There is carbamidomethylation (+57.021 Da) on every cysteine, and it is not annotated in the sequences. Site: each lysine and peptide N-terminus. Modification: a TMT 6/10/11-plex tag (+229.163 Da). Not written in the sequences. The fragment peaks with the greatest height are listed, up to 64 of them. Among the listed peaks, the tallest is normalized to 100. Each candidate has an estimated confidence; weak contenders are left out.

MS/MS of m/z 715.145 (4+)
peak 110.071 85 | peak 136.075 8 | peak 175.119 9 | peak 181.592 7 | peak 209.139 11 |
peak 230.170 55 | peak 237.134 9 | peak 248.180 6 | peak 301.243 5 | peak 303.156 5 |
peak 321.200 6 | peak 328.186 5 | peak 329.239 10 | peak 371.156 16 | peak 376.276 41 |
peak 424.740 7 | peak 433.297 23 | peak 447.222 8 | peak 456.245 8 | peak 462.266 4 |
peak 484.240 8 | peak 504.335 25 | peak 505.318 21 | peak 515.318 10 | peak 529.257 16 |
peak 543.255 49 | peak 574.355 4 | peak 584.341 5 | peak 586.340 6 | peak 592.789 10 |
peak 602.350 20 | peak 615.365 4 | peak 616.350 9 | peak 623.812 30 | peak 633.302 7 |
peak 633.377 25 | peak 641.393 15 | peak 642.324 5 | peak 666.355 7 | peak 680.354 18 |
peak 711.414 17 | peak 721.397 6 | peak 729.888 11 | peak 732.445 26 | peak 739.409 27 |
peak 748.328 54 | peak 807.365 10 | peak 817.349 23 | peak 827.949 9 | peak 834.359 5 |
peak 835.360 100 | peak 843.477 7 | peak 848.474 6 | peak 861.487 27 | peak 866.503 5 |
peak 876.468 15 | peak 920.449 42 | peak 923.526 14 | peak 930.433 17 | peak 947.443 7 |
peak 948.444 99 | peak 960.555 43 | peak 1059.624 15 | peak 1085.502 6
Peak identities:
| m/z | ion |
|---|---|
| 376.276 | y1 |
| 433.297 | y2 |
| 504.335 | y3 |
| 641.393 | y4 |
| 321.200 | y4++ |
| 866.503 | y6 |
| 923.526 | y7 |
| 462.266 | y7++ |
| 329.239 | b1 |
| 515.318 | b2 |
| 602.350 | b3 |
| 739.409 | b4 |
| 876.468 | b5 |
| 623.812 | b9++ |
| 680.354 | b10++ |
| 729.888 | b11++ |
| 584.341 | b3-H2O |
| 721.397 | b4-H2O |
| 827.949 | b13-H2O++ |
| 301.243 | a1 |
| 574.355 | a3 |
| 711.414 | a4 |
| 848.474 | a5 |
| 328.186 | int(DLV) |
| 371.156 | int(PSAD) |
| 484.240 | int(PSADL) |
| 110.071 | immonium H |
| 136.075 | immonium Y |
| 230.170 | tag ion |
Match: VWSHHPSADLVLTYVGPQHAGK (99%)
Modified residues: only the fixed ones
Elemental formula: C126[13C]8H203N33[15N]2O34
Monoisotopic mass: 2856.5441 Da
Intensity explained: 42%
Cleavages seen: 14 of 21
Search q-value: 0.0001
Probable second peptide in the scan: GCWDSIHVVEVQEK/3 at m/z 715.38, with b2 447.222, y2 505.318, b3 633.302, y3 633.377, y4 732.445, b4 748.328, b5 835.360, y5 861.487, b6 948.444, y6 960.555, y7 1059.624, b7 1085.502

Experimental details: Sample organism: Sus scrofa domesticus. Sample details: material: lung tissue; tmt mix: control and hydrogen sulfide inhalation lung samples; fraction: fraction 4. Protease used: trypsin. Instrument and fragmentation method: Orbitrap Fusion Lumos, HCD.